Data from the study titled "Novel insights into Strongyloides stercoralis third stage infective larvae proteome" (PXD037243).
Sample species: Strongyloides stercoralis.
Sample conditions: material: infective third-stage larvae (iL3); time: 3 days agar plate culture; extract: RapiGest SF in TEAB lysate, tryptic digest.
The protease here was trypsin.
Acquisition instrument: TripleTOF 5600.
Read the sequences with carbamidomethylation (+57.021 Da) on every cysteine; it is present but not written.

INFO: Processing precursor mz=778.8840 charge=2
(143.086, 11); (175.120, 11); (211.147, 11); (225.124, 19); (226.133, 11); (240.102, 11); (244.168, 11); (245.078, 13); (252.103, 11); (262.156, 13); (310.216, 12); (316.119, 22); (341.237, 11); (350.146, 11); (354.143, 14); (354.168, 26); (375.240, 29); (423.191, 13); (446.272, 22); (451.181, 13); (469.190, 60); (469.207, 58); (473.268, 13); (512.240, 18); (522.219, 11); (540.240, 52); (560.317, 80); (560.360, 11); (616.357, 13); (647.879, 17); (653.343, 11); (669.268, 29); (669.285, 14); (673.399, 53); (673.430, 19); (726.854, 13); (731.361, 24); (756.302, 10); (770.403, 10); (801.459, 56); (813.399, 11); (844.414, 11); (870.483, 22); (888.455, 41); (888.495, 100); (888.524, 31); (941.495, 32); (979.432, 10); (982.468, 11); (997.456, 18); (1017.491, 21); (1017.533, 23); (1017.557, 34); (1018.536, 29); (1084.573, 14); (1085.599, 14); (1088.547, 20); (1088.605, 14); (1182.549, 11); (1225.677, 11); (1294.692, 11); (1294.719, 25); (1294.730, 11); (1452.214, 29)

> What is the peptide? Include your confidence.
[-17.0265]-QLEDAESQINALSR [99%]

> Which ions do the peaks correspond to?
y1 +R 175.120
y2 +S 262.156
y3 +L 375.240
y4 +A 446.272
y5 +N 560.317
y6 +I 673.399
y7 +Q 801.459
y8 +S 888.495
y9 +E 1017.533
b2 +[-17.0265]-QL 225.124
b3 +E 354.168
b4 +D 469.190
b5 +A 540.240
b6 +E 669.268
b7 +S 756.302
b9 +QI 997.456
b11 +NA 1182.549
y8-H2O 870.483
b4-H2O 451.181
b5-H2O 522.219
b9-H2O 979.432
a5 512.240
internal-ED 245.078

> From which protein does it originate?
Myosin-3 (A0AAF5I395), residues 1312 to 1325 (other genes whose proteins hold it: 1).

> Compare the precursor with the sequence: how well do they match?
m/z calculated: 778.8812. Resulting error: +3.6 ppm.

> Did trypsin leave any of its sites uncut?
None were missed.